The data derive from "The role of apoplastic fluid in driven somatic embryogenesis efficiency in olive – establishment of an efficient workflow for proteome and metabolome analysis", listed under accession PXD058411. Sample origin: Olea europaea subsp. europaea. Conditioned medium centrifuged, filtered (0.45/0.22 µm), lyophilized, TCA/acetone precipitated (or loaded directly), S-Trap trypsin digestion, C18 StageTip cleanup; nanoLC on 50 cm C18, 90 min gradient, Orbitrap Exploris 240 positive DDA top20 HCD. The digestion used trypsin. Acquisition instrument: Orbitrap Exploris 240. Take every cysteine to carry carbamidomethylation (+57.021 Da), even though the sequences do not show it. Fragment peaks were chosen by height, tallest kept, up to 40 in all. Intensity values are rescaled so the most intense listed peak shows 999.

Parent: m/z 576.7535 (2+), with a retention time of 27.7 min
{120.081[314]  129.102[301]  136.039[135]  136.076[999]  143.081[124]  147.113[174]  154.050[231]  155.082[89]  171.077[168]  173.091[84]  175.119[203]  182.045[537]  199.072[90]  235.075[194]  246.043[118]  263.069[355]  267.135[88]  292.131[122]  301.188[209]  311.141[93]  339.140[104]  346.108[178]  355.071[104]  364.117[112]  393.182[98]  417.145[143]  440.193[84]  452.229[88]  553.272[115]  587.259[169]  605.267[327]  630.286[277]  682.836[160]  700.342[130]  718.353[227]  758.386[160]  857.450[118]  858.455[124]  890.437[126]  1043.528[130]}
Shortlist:
* DM[Oxidation]TALSGGHTF - 99%
Monoisotopic mass: 1151.4917 Da | Cleavages seen: 5 of 10 | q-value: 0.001 | Taxon: Olea europaea | Neutral mass: 1151.492 Da | Cleavage: one end was not made by the enzyme | Order not shown by the fragments: D1-M2, S6-H9, T10-F11
Peak assignments: y2 (267.135) | y6 (605.267) | y7 (718.353) | y9 (890.437) | b2 (263.069) | b3 (364.117) | y6-H2O (587.259) | y7-H2O (700.342) | b2-CH4SO (199.072) | b3-H2O (346.108) | b4-H2O (417.145) | a2 (235.075) | int. SGGH (339.140) | Imm-F (120.081)